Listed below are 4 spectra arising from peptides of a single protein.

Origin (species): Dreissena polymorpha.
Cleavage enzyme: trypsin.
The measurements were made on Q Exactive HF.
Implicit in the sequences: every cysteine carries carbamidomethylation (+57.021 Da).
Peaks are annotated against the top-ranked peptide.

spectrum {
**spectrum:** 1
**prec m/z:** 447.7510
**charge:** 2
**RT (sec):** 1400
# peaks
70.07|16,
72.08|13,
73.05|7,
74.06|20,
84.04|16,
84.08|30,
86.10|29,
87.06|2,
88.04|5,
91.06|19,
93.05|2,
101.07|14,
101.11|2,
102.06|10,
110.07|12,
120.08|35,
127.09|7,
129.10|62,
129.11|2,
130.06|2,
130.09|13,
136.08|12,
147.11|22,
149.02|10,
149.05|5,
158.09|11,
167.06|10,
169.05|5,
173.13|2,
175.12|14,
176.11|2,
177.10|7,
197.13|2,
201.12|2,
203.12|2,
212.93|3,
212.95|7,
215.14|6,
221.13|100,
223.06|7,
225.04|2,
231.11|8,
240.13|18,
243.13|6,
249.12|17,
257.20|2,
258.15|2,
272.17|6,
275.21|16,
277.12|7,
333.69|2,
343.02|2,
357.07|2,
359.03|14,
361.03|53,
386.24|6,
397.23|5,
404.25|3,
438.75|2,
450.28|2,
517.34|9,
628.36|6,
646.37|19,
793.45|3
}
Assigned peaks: a1 74.06 | immonium E-H2O 84.04 | immonium K-NH3 84.08 | immonium L/I 86.10 | immonium K 101.11 | immonium E 102.06 | immonium F 120.08 | y1-H2O 129.10 | y1-NH3 130.09 | y1 147.11 | EL-CO internal 215.14 | a2 221.13 | b2-H2O 231.11 | EK-H2O internal 240.13 | EL internal 243.13 | b2 249.12 | y2-H2O 257.20 | EK internal 258.15 | y2 275.21 | FE internal 277.12 | y3-H2O 386.24 | y6(2+) 397.23 | y3 404.25 | p-H2O(2+) 438.75 | y4 517.34 | y5-H2O 628.36 | y5 646.37 | y6 793.45
Sequence: TFELEKK (secure)

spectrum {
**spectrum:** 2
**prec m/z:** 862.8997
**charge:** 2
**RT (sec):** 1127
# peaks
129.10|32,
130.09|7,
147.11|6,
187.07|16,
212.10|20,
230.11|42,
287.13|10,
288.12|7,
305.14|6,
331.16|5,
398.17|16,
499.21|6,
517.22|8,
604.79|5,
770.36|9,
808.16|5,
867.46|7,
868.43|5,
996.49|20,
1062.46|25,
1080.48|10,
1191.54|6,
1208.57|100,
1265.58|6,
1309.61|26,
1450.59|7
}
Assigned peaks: y1-H2O 129.10 | y1-NH3 130.09 | y1 147.11 | b2 187.07 | TQ-H2O internal 212.10 | TQ internal 230.11 | b3 288.12 | TQT internal 331.16 | b4-H2O 398.17 | b5-H2O 499.21 | b5 517.22 | y9(2+) 604.79 | y6 867.46 | y7 996.49 | y9-NH3 1191.54 | y9 1208.57 | y10 1309.61 | b12 1450.59
Sequence: ADTQTPDECREFKK (secure)

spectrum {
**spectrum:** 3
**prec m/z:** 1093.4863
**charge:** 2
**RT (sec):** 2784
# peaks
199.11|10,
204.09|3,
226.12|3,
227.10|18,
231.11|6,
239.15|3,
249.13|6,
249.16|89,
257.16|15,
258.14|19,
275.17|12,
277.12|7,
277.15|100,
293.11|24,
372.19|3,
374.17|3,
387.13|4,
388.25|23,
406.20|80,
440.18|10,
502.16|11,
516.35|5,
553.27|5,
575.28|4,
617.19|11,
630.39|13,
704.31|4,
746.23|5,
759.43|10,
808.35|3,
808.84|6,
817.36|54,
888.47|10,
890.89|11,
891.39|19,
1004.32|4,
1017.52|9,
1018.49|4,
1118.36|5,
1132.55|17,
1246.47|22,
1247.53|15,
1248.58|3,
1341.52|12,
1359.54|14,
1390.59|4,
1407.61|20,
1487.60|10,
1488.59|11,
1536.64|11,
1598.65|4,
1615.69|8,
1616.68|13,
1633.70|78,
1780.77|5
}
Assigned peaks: PE-CO internal 199.11 | PE internal 227.10 | a2 249.16 | y2-H2O 257.16 | y2-NH3 258.14 | y2 275.17 | b2 277.15 | YE internal 293.11 | ENK internal 372.19 | EFP internal 374.17 | PEC internal 387.13 | y3 388.25 | b3 406.20 | YEF internal 440.18 | PECD internal 502.16 | y4 516.35 | b4 553.27 | PECDD internal 617.19 | y5 630.39 | y11(2+) 704.31 | PECDDE internal 746.23 | y6 759.43 | y13-H2O(2+) 808.35 | y13-NH3(2+) 808.84 | y13(2+) 817.36 | y7 888.47 | y14(2+) 890.89 | y14(2+) M+1 891.39 | y8 1017.52 | y9 1132.55 | y11-NH3 1390.59 | y11 1407.61 | y12 1536.64 | y13-H2O 1615.69 | y13-NH3 1616.68 | y13 1633.70 | y14 1780.77
Sequence: IYEFPECDDEEENKIQK (secure)

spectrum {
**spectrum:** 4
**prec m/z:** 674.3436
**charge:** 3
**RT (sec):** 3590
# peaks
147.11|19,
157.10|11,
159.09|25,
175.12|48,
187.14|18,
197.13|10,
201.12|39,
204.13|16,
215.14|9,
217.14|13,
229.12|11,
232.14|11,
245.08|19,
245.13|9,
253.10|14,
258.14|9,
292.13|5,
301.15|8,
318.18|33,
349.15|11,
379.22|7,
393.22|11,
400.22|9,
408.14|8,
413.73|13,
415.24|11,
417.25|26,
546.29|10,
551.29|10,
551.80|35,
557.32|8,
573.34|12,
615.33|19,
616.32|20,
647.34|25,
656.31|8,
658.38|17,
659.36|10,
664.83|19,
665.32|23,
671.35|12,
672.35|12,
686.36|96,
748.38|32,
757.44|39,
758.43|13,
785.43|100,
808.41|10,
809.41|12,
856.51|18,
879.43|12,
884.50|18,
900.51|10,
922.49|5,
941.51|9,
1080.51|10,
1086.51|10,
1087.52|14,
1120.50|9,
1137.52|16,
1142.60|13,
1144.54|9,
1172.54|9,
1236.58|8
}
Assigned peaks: y1 147.11 | VG internal 157.10 | VP internal 197.13 | EV-CO internal 201.12 | y2 204.13 | EV internal 229.12 | PF internal 245.13 | y3-NH3 301.15 | y3 318.18 | b7(2+) 393.22 | y4-NH3 400.22 | VPFA internal 415.24 | y4 417.25 | y5 546.29 | b5 615.33 | y6 647.34 | b6 686.36 | y7 748.38 | a7 757.44 | b7 785.43 | a8 856.51 | y8 879.43 | b8 884.50 | b9 941.51 | y10 1080.51 | y11-NH3 1120.50 | y11 1137.52 | b11 1142.60 | y12 1236.58
Sequence: DRVPFAVVGSNMTTEVNGK (secure)

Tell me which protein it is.
Septin-7 (DPMN_193082, A0A9D3Y618).

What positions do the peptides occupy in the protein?
ADTQTPDECREFKK (258-271), IYEFPECDDEEENKIQK (284-300), DRVPFAVVGSNMTTEVNGK (304-322), TFELEKK (462-468).

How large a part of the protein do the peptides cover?
Residues covered: 57; residues in the protein: 495; coverage: 12%.